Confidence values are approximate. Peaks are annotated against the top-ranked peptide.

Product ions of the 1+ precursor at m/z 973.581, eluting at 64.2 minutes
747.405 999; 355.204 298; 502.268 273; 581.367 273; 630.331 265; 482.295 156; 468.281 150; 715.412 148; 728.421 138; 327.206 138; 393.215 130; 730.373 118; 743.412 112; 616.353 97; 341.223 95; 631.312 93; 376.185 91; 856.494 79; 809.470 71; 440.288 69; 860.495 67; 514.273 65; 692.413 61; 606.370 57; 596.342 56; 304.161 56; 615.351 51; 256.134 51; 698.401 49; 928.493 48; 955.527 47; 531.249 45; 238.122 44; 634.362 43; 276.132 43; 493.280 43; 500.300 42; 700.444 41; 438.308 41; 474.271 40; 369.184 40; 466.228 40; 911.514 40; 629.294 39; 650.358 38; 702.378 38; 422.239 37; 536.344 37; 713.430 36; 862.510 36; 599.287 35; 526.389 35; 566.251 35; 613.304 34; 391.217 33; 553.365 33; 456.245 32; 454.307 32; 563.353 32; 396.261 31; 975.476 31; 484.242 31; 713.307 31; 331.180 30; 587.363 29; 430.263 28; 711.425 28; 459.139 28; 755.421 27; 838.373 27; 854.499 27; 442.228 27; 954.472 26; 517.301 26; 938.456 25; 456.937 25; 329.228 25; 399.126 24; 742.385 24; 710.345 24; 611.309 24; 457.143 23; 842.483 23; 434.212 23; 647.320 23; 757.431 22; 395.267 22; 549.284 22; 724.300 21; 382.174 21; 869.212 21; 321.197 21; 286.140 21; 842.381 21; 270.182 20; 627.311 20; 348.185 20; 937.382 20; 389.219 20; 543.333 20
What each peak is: 393.215 -> y3+ +FQV | 549.284 -> y5+ +GV | 650.358 -> y6+ +T | 747.405 -> y7+ +P | 860.495 -> y8+ +L | 482.295 -> b5+ | 581.367 -> b6+ +V | 728.421 -> b7+ +F | 856.494 -> b8+ +Q | 474.271 -> y4-H2O+ | 730.373 -> y7-NH3+ | 842.483 -> y8-H2O+ | 563.353 -> b6-H2O+ | 454.307 -> a5+ | 553.365 -> a6+ | 700.444 -> a7+ | 955.527 -> parent-H2O+ | 238.122 -> internal PTG-H2O | 256.134 -> internal PTG | 304.161 -> internal GVF | 355.204 -> internal PTGV | 502.268 -> internal PTGVF | 630.331 -> internal PTGVFQ
Interpretation: LLPTGVFQV - near certain, 99%
Mods: none | Molecular formula: C47H76N10O12 | Explained intensity: 50% | Bonds covered: 8 of 8 | Species: Homo sapiens | Precursor neutral mass: 972.574 Da
Likely interfering peptide: YPPVGDLLV, charge 1, m/z 972.55; its peaks: 514.273 -> b5+ | 629.294 -> b6+ | 742.385 -> b7+ | 809.470 -> y8+

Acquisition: Sample organism: Homo sapiens. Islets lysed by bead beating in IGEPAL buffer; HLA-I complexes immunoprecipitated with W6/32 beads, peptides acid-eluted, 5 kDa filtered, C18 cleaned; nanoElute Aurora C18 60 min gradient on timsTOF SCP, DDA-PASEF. Conditions of this sample: material: pancreatic islets; clinical group: non-diabetic donor; treatment: none (untreated); extract: HLA class I-bound peptides (W6/32 immunoprecipitation). These peptides were analyzed without prior protease digestion. The data come from timsTOF SCP.